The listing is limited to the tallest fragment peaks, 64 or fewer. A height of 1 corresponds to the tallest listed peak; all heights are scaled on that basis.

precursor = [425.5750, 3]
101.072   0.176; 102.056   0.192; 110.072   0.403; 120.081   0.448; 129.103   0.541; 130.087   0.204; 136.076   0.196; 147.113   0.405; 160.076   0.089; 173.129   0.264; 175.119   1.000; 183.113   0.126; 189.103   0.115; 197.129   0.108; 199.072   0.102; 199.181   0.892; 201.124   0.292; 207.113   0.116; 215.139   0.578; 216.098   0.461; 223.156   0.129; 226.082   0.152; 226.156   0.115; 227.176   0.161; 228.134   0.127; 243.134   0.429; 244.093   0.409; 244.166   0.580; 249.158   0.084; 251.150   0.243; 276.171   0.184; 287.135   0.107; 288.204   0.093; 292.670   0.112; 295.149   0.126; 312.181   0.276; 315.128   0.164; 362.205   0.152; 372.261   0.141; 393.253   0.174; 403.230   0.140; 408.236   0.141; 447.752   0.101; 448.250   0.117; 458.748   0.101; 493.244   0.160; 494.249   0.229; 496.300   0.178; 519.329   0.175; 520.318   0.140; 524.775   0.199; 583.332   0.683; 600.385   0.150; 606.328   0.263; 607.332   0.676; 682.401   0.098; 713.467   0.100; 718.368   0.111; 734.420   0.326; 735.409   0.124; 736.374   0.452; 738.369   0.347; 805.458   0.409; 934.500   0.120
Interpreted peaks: y1 147.11; y2 244.17; y3 372.26; y4 519.33; y6 734.42; y7 805.46; y7^2+ 403.23; y8 934.50; y9^2+ 524.78; b2 227.18; y1-18 129.10; y1-17 130.09; y2-18 226.16; y8-18^2+ 458.75; a2 199.18; ASQ internal 287.14; NEA internal 315.13; imm(Q) 101.07; imm(E) 102.06; imm(F) 120.08
Candidates, best first:
1. IINEASQFKPK [very high]
Chemical formula: C58H95N15O17; Mass error: +0.1 ppm; Source protein: Cardiomyopathy-associated protein 5 (CMYA5, Q8N3K9); Location: 815-825; Species: Homo sapiens; Stretches of unproven order: S6-Q7

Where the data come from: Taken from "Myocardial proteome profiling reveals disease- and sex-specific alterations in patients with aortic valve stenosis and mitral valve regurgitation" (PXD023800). The sample analysed here came from Homo sapiens. The sample: run type: pooled QC; method: Q Exactive HF-X, label-free data-dependent acquisition, unfractionated. Protein cleavage by trypsin. Fragmentation method: HCD.